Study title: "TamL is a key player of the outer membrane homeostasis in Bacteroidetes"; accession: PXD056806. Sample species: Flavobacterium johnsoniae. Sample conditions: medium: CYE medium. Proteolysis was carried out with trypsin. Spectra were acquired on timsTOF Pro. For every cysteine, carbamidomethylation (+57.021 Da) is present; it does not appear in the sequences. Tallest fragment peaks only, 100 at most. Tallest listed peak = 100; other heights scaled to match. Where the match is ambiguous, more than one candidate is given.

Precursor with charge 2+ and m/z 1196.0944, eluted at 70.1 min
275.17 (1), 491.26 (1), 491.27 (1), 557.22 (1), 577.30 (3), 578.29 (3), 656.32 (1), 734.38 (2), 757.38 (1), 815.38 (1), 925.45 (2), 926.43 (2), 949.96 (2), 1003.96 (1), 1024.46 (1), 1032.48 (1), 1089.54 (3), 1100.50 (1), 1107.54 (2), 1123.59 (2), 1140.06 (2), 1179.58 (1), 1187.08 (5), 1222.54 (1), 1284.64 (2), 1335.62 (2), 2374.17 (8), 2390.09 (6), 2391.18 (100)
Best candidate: ITIGSNGNWIIDGTDTGVSASGQK
Match confidence: 0.90
Competing matches: n/a
Mods: none
Monoisotopic mass: 2390.1714 Da
Mass error: +1.2 ppm
Bond coverage: 8 of 23
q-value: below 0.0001
Protein: Type IV secretion system putative lipoprotein virB7 (SAMN05444388_10113, A0A1M5FMN5)
Precursor neutral mass: 2390.174 Da
Order not shown by the fragments: I1-I3, S5-N8, W9-I10, G13-V18, S19-G22, Q23-K24
Peak assignments: {"y_2+": 275.17, "y_6+": 577.30, "b_8+": 757.38, "b_9-H2O+": 925.45, "b_9-NH3+": 926.43, "y_20++": 1003.96, "y_21++": 1032.48, "prec-H2O++": 1187.08, "y_13+": 1222.54, "b_12+": 1284.64, "y_14+": 1335.62}